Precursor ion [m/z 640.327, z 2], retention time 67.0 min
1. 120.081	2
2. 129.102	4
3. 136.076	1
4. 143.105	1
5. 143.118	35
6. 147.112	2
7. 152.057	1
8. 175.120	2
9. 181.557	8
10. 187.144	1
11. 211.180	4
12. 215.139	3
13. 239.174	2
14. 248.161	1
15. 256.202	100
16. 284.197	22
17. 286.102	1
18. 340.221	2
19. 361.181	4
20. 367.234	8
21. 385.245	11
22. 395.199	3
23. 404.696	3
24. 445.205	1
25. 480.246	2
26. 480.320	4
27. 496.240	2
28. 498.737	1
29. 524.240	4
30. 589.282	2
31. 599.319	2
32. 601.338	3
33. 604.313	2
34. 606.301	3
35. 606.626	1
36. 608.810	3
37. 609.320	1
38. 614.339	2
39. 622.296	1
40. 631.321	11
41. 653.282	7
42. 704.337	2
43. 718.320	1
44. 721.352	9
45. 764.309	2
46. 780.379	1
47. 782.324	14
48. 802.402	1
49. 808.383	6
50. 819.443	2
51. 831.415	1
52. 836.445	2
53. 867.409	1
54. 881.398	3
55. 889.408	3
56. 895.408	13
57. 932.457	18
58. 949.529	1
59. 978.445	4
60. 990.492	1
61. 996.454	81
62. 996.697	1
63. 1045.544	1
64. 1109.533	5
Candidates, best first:
1. (cam)-LITLEEEM(ox)TK (70%)
2. anything else (30%)
Precursor neutral mass: 1278.639 Da
Interpreted peaks:
- a2, 256.202
- y8, 996.454
- a1, 143.118
- b2, 284.197
- y8-CH4SO, 932.457
- y6, 782.324
- y7, 895.408
- precursor-H2O++, 631.321
- b3, 385.245
- b3-H2O, 367.234
- y5, 653.282
- y9, 1109.533
- y8-H2O, 978.445
- b4-H2O, 480.320
- y4, 524.240
- y1-H2O, 129.102
- int(IT), 215.139
- y3, 395.199
- y1, 147.112
- y5-CH4SO, 589.282
- y6-H2O, 764.309
- y7-CH4SO, 831.415
- y9-CH4SO, 1045.544
- y2, 248.161
- int(IT-CO), 187.144
- y8++, 498.737

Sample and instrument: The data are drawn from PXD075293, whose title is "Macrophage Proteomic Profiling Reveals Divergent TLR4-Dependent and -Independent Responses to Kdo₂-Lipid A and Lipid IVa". The biological source of the sample is Mus musculus. Sample details: strain: immortalized bone-marrow-derived macrophages (iBMDM); material: cells; genotype: wild type; treatment: Pam3CSK4 priming then transfected Kdo2-lipid A (double stimulation); time: 6 h priming then 24 h transfection. Proteolysis was carried out with trypsin. MS/MS on LTQ Orbitrap Elite, fragmentation by HCD.